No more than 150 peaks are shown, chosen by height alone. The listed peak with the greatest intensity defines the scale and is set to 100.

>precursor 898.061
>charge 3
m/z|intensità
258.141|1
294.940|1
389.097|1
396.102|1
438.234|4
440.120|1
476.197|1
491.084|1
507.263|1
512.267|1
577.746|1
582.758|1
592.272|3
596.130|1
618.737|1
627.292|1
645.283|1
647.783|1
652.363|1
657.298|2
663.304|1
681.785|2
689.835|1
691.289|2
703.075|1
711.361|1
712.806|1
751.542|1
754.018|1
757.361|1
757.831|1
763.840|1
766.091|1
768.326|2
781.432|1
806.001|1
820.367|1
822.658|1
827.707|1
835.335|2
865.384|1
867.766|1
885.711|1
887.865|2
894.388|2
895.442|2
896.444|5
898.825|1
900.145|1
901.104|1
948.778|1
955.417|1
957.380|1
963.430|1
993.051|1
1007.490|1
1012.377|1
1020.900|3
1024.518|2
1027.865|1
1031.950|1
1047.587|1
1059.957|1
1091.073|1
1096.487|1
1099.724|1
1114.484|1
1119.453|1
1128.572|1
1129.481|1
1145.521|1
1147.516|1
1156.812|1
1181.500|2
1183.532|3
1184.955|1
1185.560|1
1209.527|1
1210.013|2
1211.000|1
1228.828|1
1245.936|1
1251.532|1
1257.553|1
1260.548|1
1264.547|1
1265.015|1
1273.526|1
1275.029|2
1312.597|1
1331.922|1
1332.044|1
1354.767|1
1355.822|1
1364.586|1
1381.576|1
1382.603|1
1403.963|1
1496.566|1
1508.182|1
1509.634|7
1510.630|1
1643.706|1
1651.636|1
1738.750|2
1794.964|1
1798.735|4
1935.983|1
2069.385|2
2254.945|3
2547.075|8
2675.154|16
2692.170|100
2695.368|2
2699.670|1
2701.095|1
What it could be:
* DTWVEHWPEAEEC[+57.0215]QDQK[+86.0368]YQK (40%)
* something else (60%)
Neutral mass: 2691.161 Da
Peaks accounted for:
* 2692.170 = prec
* 1509.634 = b(12)
* 438.234 = y(3)
* 1183.532 = y(8)
* 1020.900 = b(16)^2
* 592.272 = y(8)^2
* 2254.945 = b(17)
* 681.785 = b(11)-H2O^2
* 895.442 = y(6)
* 768.326 = b(6)
* 1738.750 = y(13)
* 835.335 = b(13)^2
* 1209.527 = b(18)^2
* 512.267 = y(7)^2
* 1012.377 = b(16)-NH3^2
* 647.783 = y(9)-H2O^2
* 712.806 = y(10)-NH3^2
* 1312.597 = y(9)
* 1273.526 = b(19)^2
* 652.363 = y(4)
* 1145.521 = y(17)^2
* 1119.453 = b(17)-NH3^2
* 258.141 = y(2)-NH3
* 1264.547 = b(19)-H2O^2
* 1251.532 = b(10)
* 1265.015 = b(19)-NH3^2
* 1510.630 = b(12) isotope
* 1651.636 = b(13)-H2O

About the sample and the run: Material from Mus musculus was analysed. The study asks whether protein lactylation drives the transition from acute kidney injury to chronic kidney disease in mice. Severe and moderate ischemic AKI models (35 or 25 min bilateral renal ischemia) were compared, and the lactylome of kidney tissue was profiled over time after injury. The sample: material: kidney. The sample was digested using trypsin. Data acquired on timsTOF Pro. These are deconvoluted peaks, so an ion of higher charge, the precursor included, can appear at its 1+ m/z.